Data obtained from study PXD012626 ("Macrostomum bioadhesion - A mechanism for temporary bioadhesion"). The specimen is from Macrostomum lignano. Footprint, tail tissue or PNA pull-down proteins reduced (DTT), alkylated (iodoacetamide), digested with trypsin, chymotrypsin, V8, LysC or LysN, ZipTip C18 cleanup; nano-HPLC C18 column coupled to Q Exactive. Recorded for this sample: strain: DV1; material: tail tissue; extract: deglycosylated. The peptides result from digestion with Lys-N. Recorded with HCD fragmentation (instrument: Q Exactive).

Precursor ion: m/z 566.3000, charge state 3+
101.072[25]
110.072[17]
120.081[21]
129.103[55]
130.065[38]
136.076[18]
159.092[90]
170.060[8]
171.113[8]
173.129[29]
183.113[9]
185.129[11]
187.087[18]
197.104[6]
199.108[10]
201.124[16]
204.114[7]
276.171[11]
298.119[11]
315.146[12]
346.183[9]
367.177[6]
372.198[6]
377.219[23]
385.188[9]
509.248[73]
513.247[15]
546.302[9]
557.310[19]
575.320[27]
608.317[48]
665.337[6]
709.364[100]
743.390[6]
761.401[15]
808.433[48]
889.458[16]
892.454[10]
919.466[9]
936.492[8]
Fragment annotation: y4 at 509.248, y5 at 608.317, y6 at 709.364, y7 at 808.433, y8 at 936.492, b2 at 276.171, b3 at 377.219, b5 at 575.320, b6 at 761.401, b7 at 889.458, y6-H2O(2+) at 346.183, y8-NH3 at 919.466, b5-H2O at 557.310, b6-H2O at 743.390, b6-H2O(2+) at 372.198, int TP-CO at 171.113, int VT-CO at 173.129, int VT-H2O at 183.113, int TP at 199.108, int VT at 201.124, int WQ at 315.146, int PTW-H2O at 367.177, int PTW at 385.188, int PTWQ at 513.247, imm Q at 101.072, imm F at 120.081, imm Y at 136.076, imm W at 159.092
Candidate peptides:
1. KFTPTWQVTVGRNY, 0.99
PTMs: none; Formula: C79H117N21O21; Precursor mass error: +2.9 ppm; Explained intensity: 78%; Cleavage: one end was not made by the enzyme; Order taken from the database: K1-F2, P4-T5, G11-Y14